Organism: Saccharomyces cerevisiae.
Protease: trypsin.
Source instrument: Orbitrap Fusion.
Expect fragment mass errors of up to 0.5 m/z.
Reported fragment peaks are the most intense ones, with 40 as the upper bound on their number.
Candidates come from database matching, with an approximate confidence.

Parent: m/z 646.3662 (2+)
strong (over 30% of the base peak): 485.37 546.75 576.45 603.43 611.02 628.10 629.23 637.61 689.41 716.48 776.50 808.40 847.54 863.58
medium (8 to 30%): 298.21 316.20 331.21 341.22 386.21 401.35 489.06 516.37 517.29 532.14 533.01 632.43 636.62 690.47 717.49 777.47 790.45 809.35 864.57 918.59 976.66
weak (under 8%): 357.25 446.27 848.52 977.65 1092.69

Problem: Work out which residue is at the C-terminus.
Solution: K (lysine).

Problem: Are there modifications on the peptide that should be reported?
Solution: Yes. Mods: carbamidomethylation on K8.

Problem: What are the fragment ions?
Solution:
y3 +PSK	331.21
y4 +K[Carbamidomethyl]	516.37
y5 +S	603.43
y6 +L	716.48
y7 +F	863.58
y8 +I	976.66
y8^2	489.06
y9^2 +D	546.75
b3 +LSD	316.20
b5 +IF	576.45
b6 +L	689.41
b7 +S	776.50
b3-H2O	298.21
a4	401.35
precursor-H2O^2	637.61
b6+i	690.47
y6+i	717.49
b7+i	777.47
y7+i	864.57
y8+i	977.65

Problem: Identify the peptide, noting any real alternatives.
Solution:
* LSDIFLSK[Carbamidomethyl]PSK	probable, 90%

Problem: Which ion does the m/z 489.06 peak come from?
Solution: Ion y8^2 is the peak at m/z 489.06: the last 8 residues (IFLSKPSK), charge 2+.

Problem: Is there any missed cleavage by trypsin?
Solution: Count: 0.

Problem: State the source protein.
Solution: Transcription regulatory protein SNF2 (SNF2, P22082), residues 1572 to 1582.

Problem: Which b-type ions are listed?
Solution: b3, b5, b6 and b7.